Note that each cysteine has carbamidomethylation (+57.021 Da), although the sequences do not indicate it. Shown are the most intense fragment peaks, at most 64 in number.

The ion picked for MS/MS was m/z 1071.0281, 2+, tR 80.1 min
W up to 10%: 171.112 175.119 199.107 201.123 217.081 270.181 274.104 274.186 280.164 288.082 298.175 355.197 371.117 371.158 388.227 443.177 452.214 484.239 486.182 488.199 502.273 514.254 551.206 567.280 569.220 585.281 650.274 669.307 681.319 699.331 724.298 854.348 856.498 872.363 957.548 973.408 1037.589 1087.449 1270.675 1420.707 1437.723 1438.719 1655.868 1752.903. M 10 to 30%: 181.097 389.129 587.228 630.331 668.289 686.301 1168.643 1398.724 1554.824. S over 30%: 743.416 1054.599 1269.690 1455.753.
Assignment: TDGDPTVGETNPTIIQNNVR
Estimated confidence: 0.99
PTMs: none
Chemical formula: C88H145N27O35
Monoisotopic mass: 2140.0396 Da
Precursor error: +0.9 ppm
Explained intensity: 90%
Bond coverage: 18 of 19
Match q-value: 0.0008
Neutral mass: 2140.042 Da
Termini: one end was not made by the enzyme
Identified fragments:
175.119,y1
274.186,y2
388.227,y3
502.273,y4
630.331,y5
743.416,y6
856.498,y7
957.548,y8
1054.599,y9
1168.643,y10
1269.690,y11
1398.724,y12
1455.753,y13
1554.824,y14
1655.868,y15
217.081,b2
274.104,b3
389.129,b4
486.182,b5
587.228,b6
686.301,b7
872.363,b9
973.408,b10
1087.449,b11
1438.719,y13-NH3
371.117,b4-H2O
569.220,b6-H2O
668.289,b7-H2O
854.348,b9-H2O
171.112,PT-CO internal
181.097,PT-H2O internal
199.107,PT internal
201.123,TV internal
280.164,PTV-H2O internal
288.082,DGD internal
298.175,PTV internal
355.197,PTVG internal
371.158,GDPT internal
484.239,PTVGE internal

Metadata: Proteolysis: trypsin. Recorded on Q Exactive Plus.